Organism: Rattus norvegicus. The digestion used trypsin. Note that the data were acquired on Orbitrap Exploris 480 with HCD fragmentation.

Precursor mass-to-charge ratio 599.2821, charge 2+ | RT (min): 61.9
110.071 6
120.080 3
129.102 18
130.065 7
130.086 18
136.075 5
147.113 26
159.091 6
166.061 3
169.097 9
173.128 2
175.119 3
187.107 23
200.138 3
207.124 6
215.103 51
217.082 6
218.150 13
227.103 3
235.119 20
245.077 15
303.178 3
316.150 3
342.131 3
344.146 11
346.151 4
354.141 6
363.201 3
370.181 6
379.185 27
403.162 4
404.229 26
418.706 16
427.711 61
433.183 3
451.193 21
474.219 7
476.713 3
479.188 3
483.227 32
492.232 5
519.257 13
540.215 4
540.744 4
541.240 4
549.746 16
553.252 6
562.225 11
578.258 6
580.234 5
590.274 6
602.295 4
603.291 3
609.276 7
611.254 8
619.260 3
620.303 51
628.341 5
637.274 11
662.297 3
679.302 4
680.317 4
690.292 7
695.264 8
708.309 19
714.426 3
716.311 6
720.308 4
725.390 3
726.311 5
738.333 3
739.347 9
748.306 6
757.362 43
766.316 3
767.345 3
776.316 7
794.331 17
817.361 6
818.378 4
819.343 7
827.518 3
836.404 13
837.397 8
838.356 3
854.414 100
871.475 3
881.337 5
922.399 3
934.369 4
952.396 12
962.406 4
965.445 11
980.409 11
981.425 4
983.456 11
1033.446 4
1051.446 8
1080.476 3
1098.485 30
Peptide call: VDEMRGYAEK
Confidence: 95%
Chemical formula: C50H80N14O18S | Calculated monoisotopic mass: 1196.5496 Da | Cleavages seen: 6 of 9 | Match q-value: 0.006 | Protein: Large ribosomal subunit protein bL17m (Mrpl17, Q6PDW6) | Location: 49-58 | Taxon: Rattus norvegicus | Precursor neutral mass: 1196.550 Da | Stretches of unproven order: M4-R5, G6-A8
Peak assignments:
| m/z | ion |
|---|---|
| 129.10 | y1-H2O |
| 130.09 | y1-NH3 |
| 136.08 | imm(Y) |
| 147.11 | y1 |
| 187.11 | a2 |
| 215.10 | b2 |
| 217.08 | internal DE-CO |
| 245.08 | internal DE |
| 316.15 | b5²⁺ |
| 344.15 | b3 |
| 418.71 | y7-H2O²⁺ |
| 427.71 | y7²⁺ |
| 483.23 | y8-H2O²⁺ |
| 492.23 | y8²⁺ |
| 540.74 | y9-H2O²⁺ |
| 549.75 | y9²⁺ |
| 590.27 | prec-H2O²⁺ |
| 836.40 | y7-H2O |
| 837.40 | y7-NH3 |
| 854.41 | y7 |
| 922.40 | b8 |
| 965.45 | y8-H2O |
| 983.46 | y8 |
| 1033.45 | b9-H2O |
| 1051.45 | b9 |
| 1080.48 | y9-H2O |
| 1098.49 | y9 |